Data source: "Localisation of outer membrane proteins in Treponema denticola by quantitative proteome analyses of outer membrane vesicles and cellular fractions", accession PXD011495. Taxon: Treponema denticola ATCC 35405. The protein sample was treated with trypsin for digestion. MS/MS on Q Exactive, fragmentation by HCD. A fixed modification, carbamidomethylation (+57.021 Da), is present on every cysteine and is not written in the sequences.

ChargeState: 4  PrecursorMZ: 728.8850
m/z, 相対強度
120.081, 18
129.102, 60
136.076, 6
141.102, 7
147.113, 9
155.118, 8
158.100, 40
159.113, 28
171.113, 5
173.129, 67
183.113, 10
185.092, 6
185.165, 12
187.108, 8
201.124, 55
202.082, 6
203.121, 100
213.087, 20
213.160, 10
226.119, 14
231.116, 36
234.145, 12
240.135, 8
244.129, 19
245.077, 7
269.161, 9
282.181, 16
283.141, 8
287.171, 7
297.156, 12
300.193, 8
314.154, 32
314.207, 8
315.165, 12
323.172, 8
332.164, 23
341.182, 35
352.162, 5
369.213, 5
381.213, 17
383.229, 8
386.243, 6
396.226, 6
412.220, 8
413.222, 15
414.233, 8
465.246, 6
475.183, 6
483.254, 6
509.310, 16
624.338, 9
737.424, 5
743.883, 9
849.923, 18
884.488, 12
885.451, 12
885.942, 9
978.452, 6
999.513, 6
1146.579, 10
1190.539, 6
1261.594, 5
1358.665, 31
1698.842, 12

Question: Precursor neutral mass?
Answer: From (m/z − 1.00728) × 4 we get 2911.511 Da.

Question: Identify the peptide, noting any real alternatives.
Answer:
* MVTVLSVGGSIVAPDKPDFDFLDKFSK | 0.99

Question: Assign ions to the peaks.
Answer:
120.081,immonium F
129.102,y1-H2O
147.113,y1
159.113,int(SV-CO)
171.113,int(VA)
173.129,int(VT-CO)
183.113,int(VT-H2O)
185.092,int(PD-CO)
185.165,int(VL-CO)
187.108,int(SV)
201.124,int(VT)
202.082,int(GGS)
203.121,a2
213.087,int(PD)
213.160,int(VL)
231.116,b2
234.145,y2
244.129,int(DK)
282.181,int(VTV-H2O)
300.193,int(VTV)
314.154,b3-H2O
314.207,int(TVL)
315.165,int(GGSI)
332.164,b3
341.182,int(PDK)
369.213,y6^2
381.213,y3
412.220,int(APDK)
413.222,b4-H2O
475.183,int(PDFD)
509.310,y4
624.338,y5
737.424,y6
743.883,y12^2
849.923,y14^2
884.488,y7
885.451,y15^2
999.513,y8
1146.579,y9
1358.665,y11
1698.842,y14

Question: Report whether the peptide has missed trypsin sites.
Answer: Yes; the enzyme missed 1, after K24.

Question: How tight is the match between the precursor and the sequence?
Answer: A theoretical m/z of 728.8833 puts the error at +2.3 ppm.